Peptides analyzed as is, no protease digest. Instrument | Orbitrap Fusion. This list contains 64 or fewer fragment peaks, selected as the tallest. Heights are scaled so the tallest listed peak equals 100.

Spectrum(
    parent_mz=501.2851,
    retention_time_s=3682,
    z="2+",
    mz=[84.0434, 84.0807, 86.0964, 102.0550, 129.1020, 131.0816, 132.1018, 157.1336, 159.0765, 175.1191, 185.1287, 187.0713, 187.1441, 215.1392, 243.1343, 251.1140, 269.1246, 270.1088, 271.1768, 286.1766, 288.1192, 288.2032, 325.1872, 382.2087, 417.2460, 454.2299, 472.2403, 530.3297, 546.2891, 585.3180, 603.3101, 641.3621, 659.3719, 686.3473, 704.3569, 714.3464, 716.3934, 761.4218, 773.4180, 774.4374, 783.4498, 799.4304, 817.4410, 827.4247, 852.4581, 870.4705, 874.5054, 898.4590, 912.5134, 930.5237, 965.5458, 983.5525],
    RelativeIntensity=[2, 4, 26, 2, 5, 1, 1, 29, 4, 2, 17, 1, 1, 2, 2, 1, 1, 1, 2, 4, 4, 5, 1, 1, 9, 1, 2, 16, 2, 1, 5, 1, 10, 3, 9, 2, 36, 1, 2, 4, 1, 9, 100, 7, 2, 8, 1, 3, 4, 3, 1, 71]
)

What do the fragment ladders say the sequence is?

Precursor record: m/z 501.2851 | charge 2+ | neutral mass 1000.556 Da.

y series, read from the C-terminus, beginning at water plus a proton (19.018):
y1 132.1018: +113.0840 = L/I
y2 288.2032: +156.1014 = R
y3 417.2460: +129.0428 = E
y4 530.3297: +113.0837 = L/I
y5 659.3719: +129.0422 = E
y6 716.3934: +57.0215 = G
y7 817.4410: +101.0476 = T
y8 930.5237: +113.0827 = L/I
Last y ion to MH+: 71.04 = A

For the b series, read from the N-terminus and start from a proton (1.007):
b2 185.1287: +184.1214 = a gap that fits A + L/I (order open)
b3 286.1766: +101.0479 = T
b? 472.2403: +186.0637 = a gap that fits W, or A + D, or E + G (order open)
b? 870.4705: +398.2302 = a stretch of undetermined residues
Subtracting water and the last b ion from MH+: 113.08 = L/I

This spectrum was matched to ALTGELERL, which has a computed mass of 1000.555 Da. Caveat: nothing in these steps tells L from I.

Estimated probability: 99%
Fragment ions: E-H2O immonium = 84.0434, L/I immonium = 86.0964, E immonium = 102.0550, int. TG-CO = 131.0816, y1 = 132.1018, a2 = 157.1336, int. TG = 159.0765, b2 = 185.1287, int. GE = 187.0713, int. LT-CO = 187.1441, int. LT = 215.1392, int. EL = 243.1343, int. TGE-H2O = 270.1088, y2-NH3 = 271.1768, b3 = 286.1766, int. TGE = 288.1192, y2 = 288.2032, b4-H2O = 325.1872, y3 = 417.2460, b5-H2O = 454.2299, b5 = 472.2403, y4 = 530.3297, y5-H2O = 641.3621, y5 = 659.3719, y6 = 716.3934, y7-H2O = 799.4304, y7 = 817.4410, b8-H2O = 852.4581, b8 = 870.4705, y8-H2O = 912.5134, y8 = 930.5237